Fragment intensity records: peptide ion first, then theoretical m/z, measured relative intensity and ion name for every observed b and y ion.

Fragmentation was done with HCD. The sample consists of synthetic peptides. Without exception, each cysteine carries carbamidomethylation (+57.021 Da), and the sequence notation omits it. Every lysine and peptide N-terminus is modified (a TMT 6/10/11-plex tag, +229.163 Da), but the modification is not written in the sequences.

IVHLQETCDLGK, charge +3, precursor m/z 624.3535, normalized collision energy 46
290.194 310 <b_3 2+>;
343.254 539 <b_1>;
346.736 40 <b_4 2+>;
376.276 130 <y_1>;
410.766 60 <b_5 2+>;
433.297 370 <y_2>;
442.323 999 <b_2>;
475.287 10 <b_6 2+>;
546.381 180 <y_3>;
579.382 569 <b_3>;
661.408 90 <y_4>;
692.466 80 <b_4>;
820.524 10 <b_5>;
821.439 40 <y_5>;
922.487 20 <y_6>

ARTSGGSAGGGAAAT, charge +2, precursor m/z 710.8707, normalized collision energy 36
120.066 50 <y_1>;
191.103 60 <y_2>;
423.735 10 <b_7 2+>;
459.254 30 <b_8 2+>;
487.764 30 <b_9 2+>;
516.275 70 <b_10 2+>;
544.786 559 <b_11 2+>;
580.305 999 <b_12 2+>;
615.823 909 <b_13 2+>;
651.342 320 <b_14 2+>;
846.463 10 <b_7>;
917.500 30 <b_8>;
974.522 30 <b_9>;
1031.543 30 <b_10>;
1088.565 60 <b_11>;
1159.602 70 <b_12>;
1230.639 40 <b_13>

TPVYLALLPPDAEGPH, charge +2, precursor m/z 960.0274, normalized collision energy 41
156.077 969 <y_1>;
253.130 559 <y_2>;
310.151 719 <y_3>;
331.218 999 <b_1>;
428.271 20 <b_2>;
439.194 150 <y_4>;
510.231 549 <y_5>;
527.339 470 <b_3>;
625.258 90 <y_6>;
690.402 719 <b_4>;
722.310 220 <y_7>;
803.486 599 <b_5>;
819.363 589 <y_8>;
874.524 889 <b_6>;
932.447 30 <y_9>;
987.608 370 <b_7>;
1100.692 60 <b_8>

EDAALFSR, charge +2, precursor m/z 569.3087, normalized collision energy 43
175.119 999 <y_1>;
262.151 190 <y_2>;
359.213 210 <b_1>;
409.219 100 <y_3>;
474.240 559 <b_2>;
522.303 60 <y_4>;
545.277 509 <b_3>;
593.341 60 <y_5>;
616.314 989 <b_4>;
664.378 509 <y_6>;
729.398 410 <b_5>;
779.405 120 <y_7>;
876.466 60 <b_6>